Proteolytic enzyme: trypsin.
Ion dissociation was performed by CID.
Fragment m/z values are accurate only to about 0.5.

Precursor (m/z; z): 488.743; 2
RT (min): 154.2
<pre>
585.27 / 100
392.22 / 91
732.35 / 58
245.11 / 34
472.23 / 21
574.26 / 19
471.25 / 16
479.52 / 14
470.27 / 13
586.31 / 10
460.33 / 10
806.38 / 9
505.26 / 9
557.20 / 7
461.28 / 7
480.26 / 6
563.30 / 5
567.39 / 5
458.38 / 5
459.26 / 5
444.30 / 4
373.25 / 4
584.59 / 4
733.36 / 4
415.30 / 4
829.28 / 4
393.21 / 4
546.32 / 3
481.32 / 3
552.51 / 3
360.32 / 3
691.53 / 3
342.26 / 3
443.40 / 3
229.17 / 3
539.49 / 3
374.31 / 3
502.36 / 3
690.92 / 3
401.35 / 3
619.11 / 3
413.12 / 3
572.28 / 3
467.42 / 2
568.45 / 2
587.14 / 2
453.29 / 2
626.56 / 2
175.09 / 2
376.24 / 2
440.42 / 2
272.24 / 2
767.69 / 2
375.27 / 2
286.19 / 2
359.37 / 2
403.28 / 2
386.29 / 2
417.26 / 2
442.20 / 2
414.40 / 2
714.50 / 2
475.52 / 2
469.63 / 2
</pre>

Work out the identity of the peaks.
245.11 = y2, 286.19 = b3, 392.22 = y3, 393.21 = y3 13C, 472.23 = b4, 479.52 = precursor-H2O(2+), 505.26 = y4, 567.39 = b5-H2O, 568.45 = b5-H2O 13C, 585.27 = b5, 586.31 = b5 13C, 714.50 = b6-H2O, 732.35 = b6, 733.36 = b6 13C, 806.38 = y6

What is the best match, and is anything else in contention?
{"GLDWLFPE": 0.99}

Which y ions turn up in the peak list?
y2, y3, y4 and y6.

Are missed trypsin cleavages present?
It has none.

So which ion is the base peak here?
m/z 585.27: b5, the first 5 residues (GLDWL), charge 1+.